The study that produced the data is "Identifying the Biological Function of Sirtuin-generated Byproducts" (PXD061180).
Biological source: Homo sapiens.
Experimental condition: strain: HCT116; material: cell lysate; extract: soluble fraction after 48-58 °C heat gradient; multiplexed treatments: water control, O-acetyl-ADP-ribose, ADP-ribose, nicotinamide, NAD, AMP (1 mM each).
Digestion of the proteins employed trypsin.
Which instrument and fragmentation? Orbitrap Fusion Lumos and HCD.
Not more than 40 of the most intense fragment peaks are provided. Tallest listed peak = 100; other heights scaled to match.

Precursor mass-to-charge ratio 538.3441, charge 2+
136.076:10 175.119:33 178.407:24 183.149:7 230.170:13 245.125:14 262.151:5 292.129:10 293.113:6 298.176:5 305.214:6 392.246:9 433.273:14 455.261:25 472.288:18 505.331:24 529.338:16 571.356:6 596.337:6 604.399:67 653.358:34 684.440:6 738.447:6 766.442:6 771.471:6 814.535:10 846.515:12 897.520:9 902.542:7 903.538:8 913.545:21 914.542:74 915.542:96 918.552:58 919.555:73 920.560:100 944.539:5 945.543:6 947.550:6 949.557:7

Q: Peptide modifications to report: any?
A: Yes, the peptide has a TMTpro tag on the N-terminus.

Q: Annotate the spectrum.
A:
  175.119 y1
  262.151 y2
  472.288 y4
  571.356 y5
  684.440 y6
  392.246 b1
  505.331 b2
  604.399 b3
  814.535 b5
  245.125 y2-NH3
  455.261 y4-NH3
  529.338 parent-H2O^2
  298.176 internal PIS
  305.214 intact tag

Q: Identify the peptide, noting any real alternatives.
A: [+304.2071]-SIVPISR - 95%

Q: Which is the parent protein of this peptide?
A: Protein XRP2 (RP2, O75695), residues 219 to 225.

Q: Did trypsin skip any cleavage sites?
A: There are none.